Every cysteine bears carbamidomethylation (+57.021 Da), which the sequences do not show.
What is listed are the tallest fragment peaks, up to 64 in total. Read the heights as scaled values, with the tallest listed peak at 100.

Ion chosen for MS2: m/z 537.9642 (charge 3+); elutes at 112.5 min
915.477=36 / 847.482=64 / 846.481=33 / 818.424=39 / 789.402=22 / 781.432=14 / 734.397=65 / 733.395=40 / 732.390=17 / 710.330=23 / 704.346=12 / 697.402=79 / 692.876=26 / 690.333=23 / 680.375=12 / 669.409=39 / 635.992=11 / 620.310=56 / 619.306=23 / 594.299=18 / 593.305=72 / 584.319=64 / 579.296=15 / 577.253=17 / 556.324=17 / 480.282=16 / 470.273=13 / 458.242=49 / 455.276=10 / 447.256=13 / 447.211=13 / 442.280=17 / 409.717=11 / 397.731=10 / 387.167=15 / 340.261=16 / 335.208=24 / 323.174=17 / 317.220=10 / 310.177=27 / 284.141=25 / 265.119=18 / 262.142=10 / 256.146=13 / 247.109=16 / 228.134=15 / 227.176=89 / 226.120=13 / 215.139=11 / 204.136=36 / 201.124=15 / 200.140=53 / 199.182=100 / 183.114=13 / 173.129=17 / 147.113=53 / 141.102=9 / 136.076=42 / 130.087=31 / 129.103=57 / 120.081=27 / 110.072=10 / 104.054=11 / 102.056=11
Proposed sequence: NIAREIPPQPWYK - confident, 99%
Molecular formula: C76H114N20O19 | Mass error: +8.6 ppm | Cleavages seen: 8 of 12 | Protein: Transmembrane 9 superfamily member 1 (TM9SF1, O15321) | Residues: 449-461 | Taxon: Homo sapiens | Observed mass: 1610.871 Da | Order not shown by the fragments: N1-I2, A3-R4, P8-Q9, P10-W11
Ion assignments: 102.056 is imm E; 129.103 is y1-H2O; 130.087 is y1-NH3; 136.076 is imm Y; 147.113 is y1; 200.140 is a2; 228.134 is b2; 310.177 is y2; 323.174 is internal PPQ; 397.731 is b7 2+; 409.717 is y6 2+; 455.276 is b4; 458.242 is y7 2+; 470.273 is internal IARE; 556.324 is a5; 584.319 is b5; 593.305 is y4; 669.409 is a6; 680.375 is b6-NH3; 692.876 is y11 2+; 697.402 is b6; 704.346 is y5-NH3; 818.424 is y6; 915.477 is y7

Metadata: Organism: Homo sapiens. Sample conditions: method: Q Exactive, LC-MS/MS. For digestion, trypsin was used. The fragments were produced by HCD.